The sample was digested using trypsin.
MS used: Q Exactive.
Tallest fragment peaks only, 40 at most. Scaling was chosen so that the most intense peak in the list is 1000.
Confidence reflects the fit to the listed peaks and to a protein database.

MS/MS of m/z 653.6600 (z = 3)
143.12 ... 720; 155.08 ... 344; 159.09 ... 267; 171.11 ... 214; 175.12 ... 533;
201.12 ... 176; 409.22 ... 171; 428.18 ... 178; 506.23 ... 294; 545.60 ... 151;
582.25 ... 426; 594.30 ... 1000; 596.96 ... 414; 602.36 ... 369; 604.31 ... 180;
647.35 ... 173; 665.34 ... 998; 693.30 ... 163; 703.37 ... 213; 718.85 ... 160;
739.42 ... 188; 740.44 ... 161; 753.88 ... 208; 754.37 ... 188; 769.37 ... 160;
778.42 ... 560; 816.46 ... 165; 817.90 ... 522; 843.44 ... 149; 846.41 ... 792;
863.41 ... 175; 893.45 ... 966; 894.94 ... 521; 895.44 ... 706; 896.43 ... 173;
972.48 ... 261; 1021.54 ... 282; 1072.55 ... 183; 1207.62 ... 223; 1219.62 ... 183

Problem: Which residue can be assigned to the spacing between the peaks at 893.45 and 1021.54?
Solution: Gap: 128.09 | Match: lysine (K) | Residue mass: 128.09

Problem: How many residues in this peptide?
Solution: 18 residues.

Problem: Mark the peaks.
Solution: {"y1": 175.12, "y3": 409.22, "y5": 594.30, "y6": 665.34, "y7": 778.42, "y8": 893.45, "y9": 1021.54, "y10": 1207.62, "y10^2+": 604.31, "y12^2+": 718.85, "y13^2+": 769.37, "y14^2+": 817.90, "y15^2+": 846.41, "y16^2+": 894.94, "y16^3+": 596.96, "b2": 171.11, "a2": 143.12, "internal PG": 155.08, "internal PTND": 428.18, "internal PGPTND": 582.25, "imm(W)": 159.09, "y16^2+ M+1": 895.44}

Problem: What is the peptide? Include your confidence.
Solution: GLPGPTNDWKDLAGQAYR
ID confidence: very strong